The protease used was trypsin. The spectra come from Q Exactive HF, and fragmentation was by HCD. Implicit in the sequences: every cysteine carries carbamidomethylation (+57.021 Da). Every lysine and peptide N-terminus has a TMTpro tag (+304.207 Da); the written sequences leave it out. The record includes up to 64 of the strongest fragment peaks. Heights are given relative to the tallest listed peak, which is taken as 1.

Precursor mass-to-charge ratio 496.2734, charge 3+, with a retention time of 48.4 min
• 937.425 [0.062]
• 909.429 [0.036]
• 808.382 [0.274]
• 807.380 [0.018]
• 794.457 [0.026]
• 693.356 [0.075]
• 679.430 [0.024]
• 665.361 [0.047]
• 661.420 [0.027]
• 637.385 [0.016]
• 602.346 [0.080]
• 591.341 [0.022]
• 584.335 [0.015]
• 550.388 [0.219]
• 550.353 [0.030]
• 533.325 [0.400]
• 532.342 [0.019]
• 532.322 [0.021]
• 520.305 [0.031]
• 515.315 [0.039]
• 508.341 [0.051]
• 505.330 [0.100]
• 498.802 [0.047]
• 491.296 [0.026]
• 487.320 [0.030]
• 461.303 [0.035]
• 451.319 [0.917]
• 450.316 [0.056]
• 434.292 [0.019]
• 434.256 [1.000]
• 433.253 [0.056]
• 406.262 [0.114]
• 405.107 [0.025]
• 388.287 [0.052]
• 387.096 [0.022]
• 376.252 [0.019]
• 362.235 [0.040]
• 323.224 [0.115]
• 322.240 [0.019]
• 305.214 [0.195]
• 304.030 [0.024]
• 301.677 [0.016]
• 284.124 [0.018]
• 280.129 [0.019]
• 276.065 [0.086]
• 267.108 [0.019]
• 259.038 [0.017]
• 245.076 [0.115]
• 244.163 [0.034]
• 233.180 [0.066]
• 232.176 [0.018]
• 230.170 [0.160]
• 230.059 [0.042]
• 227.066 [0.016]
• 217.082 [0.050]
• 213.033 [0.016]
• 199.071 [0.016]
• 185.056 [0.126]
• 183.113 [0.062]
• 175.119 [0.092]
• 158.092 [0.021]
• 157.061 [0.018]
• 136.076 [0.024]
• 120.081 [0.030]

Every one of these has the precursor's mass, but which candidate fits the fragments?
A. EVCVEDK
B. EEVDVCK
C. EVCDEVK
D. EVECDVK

It is C, EVCDEVK. Matched b and y ions stand at 5 for A, 2 for B, 9 for C and 5 for D.

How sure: 99%
Ion assignments: 434.256 -> b1 | 451.319 -> y1 | 533.325 -> b2 | 808.382 -> b4 | 550.388 -> y2 | 305.214 -> cleaved tag | 245.076 -> DE internal | 406.262 -> a1 | 505.330 -> a2 | 276.065 -> CD internal | 693.356 -> b3 | 937.425 -> b5 | 217.082 -> DE-28 internal | 665.361 -> a3 | 515.315 -> b2-18 | 909.429 -> a5 | 661.420 -> y3-18 | 794.457 -> y4 | 405.107 -> CDE internal | 679.430 -> y3 | 387.096 -> CDE-18 internal | 434.292 -> y1-17 | 227.066 -> DE-18 internal